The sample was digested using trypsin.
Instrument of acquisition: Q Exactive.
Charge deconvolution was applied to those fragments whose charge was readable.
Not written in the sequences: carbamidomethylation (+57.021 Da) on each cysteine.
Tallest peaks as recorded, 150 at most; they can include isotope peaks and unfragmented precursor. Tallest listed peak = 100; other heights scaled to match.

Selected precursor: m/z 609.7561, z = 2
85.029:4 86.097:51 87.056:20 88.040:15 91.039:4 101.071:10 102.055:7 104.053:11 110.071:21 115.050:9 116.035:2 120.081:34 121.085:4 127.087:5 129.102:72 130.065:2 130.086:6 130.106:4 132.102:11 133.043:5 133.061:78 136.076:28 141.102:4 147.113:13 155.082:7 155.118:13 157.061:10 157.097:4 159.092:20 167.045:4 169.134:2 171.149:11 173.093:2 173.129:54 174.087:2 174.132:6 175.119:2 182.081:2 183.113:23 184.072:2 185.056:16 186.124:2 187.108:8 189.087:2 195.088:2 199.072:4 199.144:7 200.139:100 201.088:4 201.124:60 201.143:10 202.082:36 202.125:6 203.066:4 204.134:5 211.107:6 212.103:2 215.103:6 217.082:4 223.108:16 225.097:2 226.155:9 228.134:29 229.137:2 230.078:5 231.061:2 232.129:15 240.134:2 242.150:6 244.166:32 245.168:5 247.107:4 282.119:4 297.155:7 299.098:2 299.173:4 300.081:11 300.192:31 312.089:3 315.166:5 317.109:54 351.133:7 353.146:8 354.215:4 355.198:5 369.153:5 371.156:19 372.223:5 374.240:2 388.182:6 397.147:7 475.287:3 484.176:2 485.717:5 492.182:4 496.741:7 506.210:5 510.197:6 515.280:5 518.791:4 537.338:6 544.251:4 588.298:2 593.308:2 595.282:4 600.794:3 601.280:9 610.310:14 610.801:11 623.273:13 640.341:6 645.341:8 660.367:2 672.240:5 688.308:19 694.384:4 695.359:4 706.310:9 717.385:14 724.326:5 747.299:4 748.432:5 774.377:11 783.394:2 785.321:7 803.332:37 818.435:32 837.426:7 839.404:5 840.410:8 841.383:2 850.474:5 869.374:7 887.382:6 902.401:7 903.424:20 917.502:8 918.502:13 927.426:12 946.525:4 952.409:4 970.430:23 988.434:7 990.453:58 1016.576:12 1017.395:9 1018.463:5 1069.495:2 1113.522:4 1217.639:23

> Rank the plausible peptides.
SNDVDSGHSGML
Estimated probability: 99%

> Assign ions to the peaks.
{"86.097": "Imm-L/I", "87.056": "Imm-N", "88.040": "Imm-D", "104.053": "Imm-M", "110.071": "Imm-H", "132.102": "y1", "174.087": "a2", "184.072": "b2-H2O", "185.056": "b2-NH3", "202.082": "b2", "299.098": "b3-H2O", "300.081": "b3-NH3", "317.109": "b3", "544.251": "y5", "601.280": "y6", "688.308": "y7", "785.321": "y8-H2O", "803.332": "y8", "902.401": "y9"}

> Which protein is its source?
Anoctamin (NEMVEDRAFT_v1g159852, A7RKU7), residues 842 to 853.

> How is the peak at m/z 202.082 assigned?
For m/z 202.082, the assignment is b2: the first 2 residues (SN), charge 1+.

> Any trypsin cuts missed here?
None.